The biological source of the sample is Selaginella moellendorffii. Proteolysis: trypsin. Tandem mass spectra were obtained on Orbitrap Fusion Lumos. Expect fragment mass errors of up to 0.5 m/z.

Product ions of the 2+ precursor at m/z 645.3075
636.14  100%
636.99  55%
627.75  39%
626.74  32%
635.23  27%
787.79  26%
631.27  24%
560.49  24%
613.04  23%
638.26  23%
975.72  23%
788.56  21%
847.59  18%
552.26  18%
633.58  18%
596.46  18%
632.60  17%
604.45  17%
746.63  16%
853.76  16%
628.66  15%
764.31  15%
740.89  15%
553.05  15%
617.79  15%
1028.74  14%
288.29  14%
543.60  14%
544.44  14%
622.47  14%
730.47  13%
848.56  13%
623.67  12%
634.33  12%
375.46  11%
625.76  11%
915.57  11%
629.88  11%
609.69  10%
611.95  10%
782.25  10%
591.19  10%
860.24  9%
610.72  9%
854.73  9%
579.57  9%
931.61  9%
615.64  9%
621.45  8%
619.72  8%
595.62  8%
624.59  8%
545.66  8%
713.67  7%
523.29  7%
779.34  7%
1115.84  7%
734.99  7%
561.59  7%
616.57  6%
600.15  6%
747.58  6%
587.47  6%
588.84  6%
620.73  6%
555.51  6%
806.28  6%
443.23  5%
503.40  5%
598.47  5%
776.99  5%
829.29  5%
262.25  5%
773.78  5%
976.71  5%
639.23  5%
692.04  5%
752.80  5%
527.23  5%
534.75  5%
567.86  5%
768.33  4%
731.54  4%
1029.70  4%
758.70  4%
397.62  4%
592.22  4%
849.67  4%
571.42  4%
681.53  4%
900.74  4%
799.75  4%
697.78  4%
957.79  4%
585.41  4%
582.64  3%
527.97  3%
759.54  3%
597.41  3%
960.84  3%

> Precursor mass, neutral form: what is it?
1288.600 Da; that is (m/z − 1.00728) times 2.

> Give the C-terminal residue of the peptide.
The residue is arginine (R).

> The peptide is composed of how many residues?
Length: 12 residues.

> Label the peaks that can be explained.
262.25 y2, 375.46 y3, 503.40 y4, 560.49 y5, 746.63 y7, 847.59 y8, 975.72 y9, 443.23 b4, 730.47 b7, 915.57 b9, 1028.74 b10, 1115.84 b11, 636.14 prec-H2O++, 561.59 y5 isotope, 731.54 b7 isotope, 747.58 y7 isotope, 848.56 y8 isotope, 976.71 y9 isotope, 1029.70 b10 isotope

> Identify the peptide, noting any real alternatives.
1. DAQQTDAGQLSR (near certain, 99%)

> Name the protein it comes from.
Uncharacterized protein (SELMODRAFT_64073, D8R0R6), residues 373 to 384; number of other genes with the same peptide: 1.